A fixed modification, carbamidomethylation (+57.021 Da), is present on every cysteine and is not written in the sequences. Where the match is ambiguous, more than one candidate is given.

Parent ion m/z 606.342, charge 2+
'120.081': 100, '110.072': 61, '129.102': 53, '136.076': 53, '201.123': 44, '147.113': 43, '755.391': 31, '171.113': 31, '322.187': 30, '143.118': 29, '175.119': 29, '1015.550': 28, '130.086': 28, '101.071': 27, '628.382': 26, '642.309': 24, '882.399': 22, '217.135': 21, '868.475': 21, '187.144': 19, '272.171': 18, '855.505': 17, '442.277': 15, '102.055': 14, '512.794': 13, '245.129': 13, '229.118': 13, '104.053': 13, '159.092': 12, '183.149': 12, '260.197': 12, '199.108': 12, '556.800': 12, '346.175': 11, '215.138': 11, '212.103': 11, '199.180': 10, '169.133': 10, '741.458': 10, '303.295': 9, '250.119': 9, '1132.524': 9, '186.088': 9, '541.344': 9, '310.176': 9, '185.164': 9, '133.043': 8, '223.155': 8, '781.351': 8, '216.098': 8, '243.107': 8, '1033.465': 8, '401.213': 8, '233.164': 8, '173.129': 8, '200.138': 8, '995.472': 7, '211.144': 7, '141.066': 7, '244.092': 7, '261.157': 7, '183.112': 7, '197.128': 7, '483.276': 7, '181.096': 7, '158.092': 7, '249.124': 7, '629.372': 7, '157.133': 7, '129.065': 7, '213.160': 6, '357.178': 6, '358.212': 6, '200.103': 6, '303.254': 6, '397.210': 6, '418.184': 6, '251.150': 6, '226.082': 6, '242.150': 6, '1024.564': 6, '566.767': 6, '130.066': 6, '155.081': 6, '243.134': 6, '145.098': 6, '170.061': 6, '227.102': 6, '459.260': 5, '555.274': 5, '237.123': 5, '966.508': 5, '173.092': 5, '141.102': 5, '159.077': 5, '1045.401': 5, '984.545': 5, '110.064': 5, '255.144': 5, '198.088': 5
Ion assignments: 175.119 [y1 +R], 272.171 [y2 +P], 442.277 [y4 +GL], 541.344 [y5 +V], 628.382 [y6 +S], 741.458 [y7 +L], 855.505 [y8 +N], 229.118 [b2 +DI], 357.178 [b3 +Q], 158.092 [y1-NH3], 255.144 [y2-NH3], 483.276 [y9-H2O++], 201.123 [a2], 101.071 [Q immonium]
Leading candidate: DIQNLSVGLPR (confidence 0.90)
Chemical formula: C52H90N16O17
Share of listed intensity explained: 17%
Bonds covered: 8 of 10
Source protein: Cyclin-dependent kinase-like 5 (CDKL5, O76039)
Residues: 345-355
Species: Homo sapiens
Observed mass: 1210.669 Da
Order not fixed by the main ion series: D1-I2, G8-L9
Probably co-isolated: TPFLLSGTSYK (2+, m/z 607.33): 147.113 [y1], 199.108 [b2], 310.176 [y2], 346.175 [b3], 397.210 [y3], 459.260 [b4], 555.274 [y5], 642.309 [y6], 755.391 [y7], 868.475 [y8], 1015.550 [y9]

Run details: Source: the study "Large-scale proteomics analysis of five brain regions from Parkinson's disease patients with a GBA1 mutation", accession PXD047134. Organism(s): Homo sapiens. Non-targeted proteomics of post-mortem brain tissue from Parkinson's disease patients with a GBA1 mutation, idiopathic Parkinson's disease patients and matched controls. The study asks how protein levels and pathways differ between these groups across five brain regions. Sample conditions: material: brain tissue; clinical group: idiopathic Parkinson's disease. Proteolytic enzyme: trypsin. Acquired on Q Exactive HF with HCD.